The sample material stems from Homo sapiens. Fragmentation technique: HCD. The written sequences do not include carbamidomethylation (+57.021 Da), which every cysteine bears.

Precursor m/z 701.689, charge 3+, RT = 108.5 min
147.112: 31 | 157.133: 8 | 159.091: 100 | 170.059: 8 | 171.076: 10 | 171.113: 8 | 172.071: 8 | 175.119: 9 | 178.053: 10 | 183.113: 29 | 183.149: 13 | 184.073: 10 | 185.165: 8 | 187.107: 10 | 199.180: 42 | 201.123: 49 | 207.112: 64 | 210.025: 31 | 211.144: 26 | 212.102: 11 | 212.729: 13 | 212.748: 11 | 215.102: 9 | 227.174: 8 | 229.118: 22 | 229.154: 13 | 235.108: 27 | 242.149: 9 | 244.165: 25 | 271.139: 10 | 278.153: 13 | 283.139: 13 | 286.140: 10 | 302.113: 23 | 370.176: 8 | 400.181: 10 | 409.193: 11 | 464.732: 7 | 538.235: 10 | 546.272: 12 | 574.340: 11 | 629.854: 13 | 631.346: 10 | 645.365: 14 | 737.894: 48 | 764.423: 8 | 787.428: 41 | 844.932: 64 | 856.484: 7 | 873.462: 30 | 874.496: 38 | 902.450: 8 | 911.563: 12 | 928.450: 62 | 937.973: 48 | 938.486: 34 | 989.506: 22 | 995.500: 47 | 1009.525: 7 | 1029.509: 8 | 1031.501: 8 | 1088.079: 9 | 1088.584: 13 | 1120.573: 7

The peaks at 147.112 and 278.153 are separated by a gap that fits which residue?
With a residue mass of 131.040, methionine (M) matches the gap of 131.041.

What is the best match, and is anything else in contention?
LDWDVSELRPILQEMMK
Chance of being right: 99%

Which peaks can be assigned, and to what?
147.11,y1
278.15,y2
409.19,y3
538.24,y4
989.51,y8
629.85,y10 2+
737.89,y12 2+
787.43,y13 2+
844.93,y14 2+
937.97,y15 2+
995.50,y16 2+
229.12,b2
201.12,a2
159.09,imm W

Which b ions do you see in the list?
b2.

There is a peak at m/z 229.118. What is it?
The annotation at m/z 229.118 is b2, which stands for the first 2 residues (LD), charge 1+.